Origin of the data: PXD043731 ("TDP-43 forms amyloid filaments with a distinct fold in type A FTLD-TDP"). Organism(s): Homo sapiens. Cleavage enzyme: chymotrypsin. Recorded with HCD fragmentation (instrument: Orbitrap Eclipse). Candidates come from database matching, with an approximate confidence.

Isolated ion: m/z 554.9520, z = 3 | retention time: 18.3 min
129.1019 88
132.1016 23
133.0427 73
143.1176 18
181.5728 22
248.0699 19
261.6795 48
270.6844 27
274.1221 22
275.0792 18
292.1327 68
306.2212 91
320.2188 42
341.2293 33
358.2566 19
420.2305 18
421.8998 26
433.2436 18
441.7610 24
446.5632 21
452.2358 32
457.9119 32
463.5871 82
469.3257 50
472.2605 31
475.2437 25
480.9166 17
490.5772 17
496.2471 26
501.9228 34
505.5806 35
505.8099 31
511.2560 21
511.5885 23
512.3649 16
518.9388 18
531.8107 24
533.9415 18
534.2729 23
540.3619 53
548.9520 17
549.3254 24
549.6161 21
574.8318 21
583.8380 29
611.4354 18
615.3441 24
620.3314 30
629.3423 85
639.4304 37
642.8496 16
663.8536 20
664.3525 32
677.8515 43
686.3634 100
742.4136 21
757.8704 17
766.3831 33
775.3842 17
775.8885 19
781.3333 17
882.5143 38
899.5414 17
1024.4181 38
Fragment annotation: 132.10 is y1 +L, 292.13 is y2 +C[+57.0215], 781.33 is y6, 1024.42 is y8 +NE, 341.23 is b3 +RIA, 469.33 is b4 +K, 540.36 is b5 +A, 270.68 is b5(2+), 639.43 is b6 +V, 320.22 is b6(2+), 882.51 is b8 +NE, 441.76 is b8(2+), 505.81 is b9(2+) +K, 549.33 is b10(2+) +S, 629.34 is b11(2+) +C[+57.0215], 686.36 is b12(2+) +N, 766.38 is b13(2+) +C[+57.0215], 274.12 is y2-H2O, 261.68 is b5-H2O(2+), 433.24 is b8-NH3(2+), 620.33 is b11-H2O(2+), 677.85 is b12-NH3(2+), 757.87 is b13-NH3(2+), 512.36 is a5, 611.44 is a6, 548.95 is prec-H2O(3+), 248.07 is int(SC[+57.0215]), 275.08 is int(C[+57.0215]N), 133.04 is imm C(cam)
Candidate: RIAKAVNEKSC[+57.0215]NC[+57.0215]L
Confidence: very high, 99%
Next best: nothing close
Mods: carbamidomethylation on C11 and carbamidomethylation on C13
Monoisotopic mass: 1661.8341 Da
Mass error: +0.0 ppm
Explained intensity: 52%
Backbone bonds with an ion: 10 of 13
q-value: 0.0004
Measured neutral mass: 1661.834 Da
Order not fixed by the main ion series: R1-A3, N7-E8